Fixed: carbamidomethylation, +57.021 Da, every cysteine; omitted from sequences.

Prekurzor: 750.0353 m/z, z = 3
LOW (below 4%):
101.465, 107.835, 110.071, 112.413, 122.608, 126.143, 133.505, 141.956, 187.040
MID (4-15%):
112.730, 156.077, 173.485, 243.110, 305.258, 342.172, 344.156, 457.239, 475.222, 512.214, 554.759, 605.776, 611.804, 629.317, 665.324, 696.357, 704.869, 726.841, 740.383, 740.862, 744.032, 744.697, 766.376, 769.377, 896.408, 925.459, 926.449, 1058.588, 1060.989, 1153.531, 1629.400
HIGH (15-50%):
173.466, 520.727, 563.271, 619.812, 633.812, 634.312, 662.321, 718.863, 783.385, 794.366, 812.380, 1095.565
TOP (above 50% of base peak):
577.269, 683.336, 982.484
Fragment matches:
| m/z | ion |
|---|---|
| 156.08 | y1+ +H |
| 243.11 | y2+ +S |
| 344.16 | y3+ +T |
| 457.24 | y4+ +L |
| 683.34 | y6+ +PE |
| 342.17 | y6++ |
| 812.38 | y7+ +E |
| 925.46 | y8+ +L |
| 982.48 | y9+ +G |
| 1095.57 | y10+ +L |
| 629.32 | b5+ |
| 766.38 | b6+ +H |
| 520.73 | b8++ +CN |
| 1153.53 | b9+ +L |
| 577.27 | b9++ |
| 633.81 | b10++ +L |
| 662.32 | b11++ +G |
| 718.86 | b12++ +L |
| 783.39 | b13++ +E |
| 665.32 | y6-H2O+ |
| 794.37 | y7-H2O+ |
| 512.21 | b8-NH3++ |
| 744.03 | p-H2O+++ |
| 110.07 | immonium H |
| 634.31 | b10++ isotope |
Candidate sequences:
- KEIEEHCNLLGLEPELTSH (confidence 99%)
Formula: C96H154N26O34S; Calculated monoisotopic mass: 2247.0841 Da; Precursor error: -0.0 ppm; Bond coverage: 12 of 18; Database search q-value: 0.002; Protein: Elongation factor 3 (tef3, B6K119); Neutral mass: 2247.084 Da; Residues the ladder does not order: K1-E5, C7-N8, P14-E15

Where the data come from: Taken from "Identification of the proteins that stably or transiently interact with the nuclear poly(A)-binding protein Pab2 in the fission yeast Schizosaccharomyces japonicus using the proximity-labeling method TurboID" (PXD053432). organism=Schizosaccharomyces japonicus. Conditions of this sample: material: vegetative cells; genotype: parental strain (untagged); treatment: no bait (parental control); extract: streptavidin enrichment of biotinylated proteins. Proteins were proteolysed with trypsin. The measurements used Orbitrap Fusion as the mass spectrometer and HCD for fragmentation.